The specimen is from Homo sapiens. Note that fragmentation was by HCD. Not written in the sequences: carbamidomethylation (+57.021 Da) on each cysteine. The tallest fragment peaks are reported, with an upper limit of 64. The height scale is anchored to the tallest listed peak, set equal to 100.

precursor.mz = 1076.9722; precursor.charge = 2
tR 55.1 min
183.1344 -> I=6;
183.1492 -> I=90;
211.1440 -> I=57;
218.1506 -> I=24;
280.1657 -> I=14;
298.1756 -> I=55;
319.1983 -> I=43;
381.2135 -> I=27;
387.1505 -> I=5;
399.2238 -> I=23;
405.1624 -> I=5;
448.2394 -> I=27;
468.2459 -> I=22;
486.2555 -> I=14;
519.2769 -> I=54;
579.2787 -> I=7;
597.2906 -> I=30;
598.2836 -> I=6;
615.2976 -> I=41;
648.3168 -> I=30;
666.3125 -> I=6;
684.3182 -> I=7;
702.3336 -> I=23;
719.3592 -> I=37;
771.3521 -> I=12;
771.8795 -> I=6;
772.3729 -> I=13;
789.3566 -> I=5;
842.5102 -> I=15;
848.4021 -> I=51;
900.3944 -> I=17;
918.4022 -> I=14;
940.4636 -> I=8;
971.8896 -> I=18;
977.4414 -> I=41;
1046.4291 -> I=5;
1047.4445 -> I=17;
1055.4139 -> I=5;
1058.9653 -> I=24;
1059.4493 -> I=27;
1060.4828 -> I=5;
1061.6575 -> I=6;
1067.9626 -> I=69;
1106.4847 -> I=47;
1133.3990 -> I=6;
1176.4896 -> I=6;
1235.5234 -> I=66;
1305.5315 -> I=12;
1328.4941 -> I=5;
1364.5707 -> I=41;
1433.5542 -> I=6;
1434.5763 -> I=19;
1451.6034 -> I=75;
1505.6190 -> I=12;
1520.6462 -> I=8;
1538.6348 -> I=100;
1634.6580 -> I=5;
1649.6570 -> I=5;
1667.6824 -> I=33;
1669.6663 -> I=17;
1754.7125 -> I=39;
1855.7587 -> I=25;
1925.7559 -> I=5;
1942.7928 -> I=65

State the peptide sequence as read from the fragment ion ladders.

At charge 2+, a precursor m/z of 1076.9722 gives a neutral mass of 2151.930 Da.

y ladder, read from the C-terminal end, beginning with water plus a proton (19.018):
y2 218.1506: +199.1328 = possibly A + K (order not shown)
y3 319.1983: +101.0477 = T
y4 448.2394: +129.0411 = E
y5 519.2769: +71.0375 = A
y6 648.3168: +129.0399 = E
y7 719.3592: +71.0424 = A
y8 848.4021: +129.0429 = E
y9 977.4414: +129.0393 = E
y10 1106.4847: +129.0433 = E
y11 1235.5234: +129.0387 = E
y12 1364.5707: +129.0473 = E
y13 1451.6034: +87.0327 = S
y14 1538.6348: +87.0314 = S
y15 1667.6824: +129.0476 = E
y16 1754.7125: +87.0301 = S
y17 1855.7587: +101.0462 = T
y18 1942.7928: +87.0341 = S
MH+ exceeds the last y ion by 210.14, corresponding to possibly L/I + P (order not shown)

b ions read from the N-terminal end; the starting point is a proton (1.007):
b2 211.1440: +210.1367 = possibly L/I + P (order not shown)
b3 298.1756: +87.0316 = S
b4 399.2238: +101.0482 = T
b5 486.2555: +87.0317 = S
b6 615.2976: +129.0421 = E
b7 702.3336: +87.0360 = S
b8 789.3566: +87.0230 = S
b9 918.4022: +129.0456 = E
b10 1047.4445: +129.0423 = E
b11 1176.4896: +129.0451 = E
b12 1305.5315: +129.0419 = E
b13 1434.5763: +129.0448 = E
b14 1505.6190: +71.0427 = A
b15 1634.6580: +129.0390 = E

That gives [gap 210.1367]STSESSEEEEEAEAET[gap 199.1328]; these steps do not settle the rest.

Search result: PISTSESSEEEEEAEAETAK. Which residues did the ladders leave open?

210.1367: PI, 210.137 by calculation
199.1328: AK, 199.132 by calculation
The peptide's calculated mass is 2151.918 Da.

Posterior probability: 99%
Fragment assignments:
a2	183.15
b2	211.14
y2	218.15
b3-H2O	280.17
b3	298.18
y3	319.20
b4-H2O	381.21
b4	399.22
STSE internal	405.16
y4	448.24
b5-H2O	468.25
b5	486.26
y5	519.28
b6-H2O	597.29
b6	615.30
y6	648.32
b7-H2O	684.32
b7	702.33
y7	719.36
b8-H2O	771.35
b8	789.36
y8	848.40
b9-H2O	900.39
b9	918.40
y18++	971.89
y9	977.44
b10	1047.44
precursor-H2O++	1067.96
y10	1106.48
b11	1176.49
y11	1235.52
b12	1305.53
y12	1364.57
b13	1434.58
y13	1451.60
b14	1505.62
y14	1538.63
b15	1634.66
y15-H2O	1649.66
y15	1667.68
y16	1754.71
y17	1855.76
y18-NH3	1925.76
y18	1942.79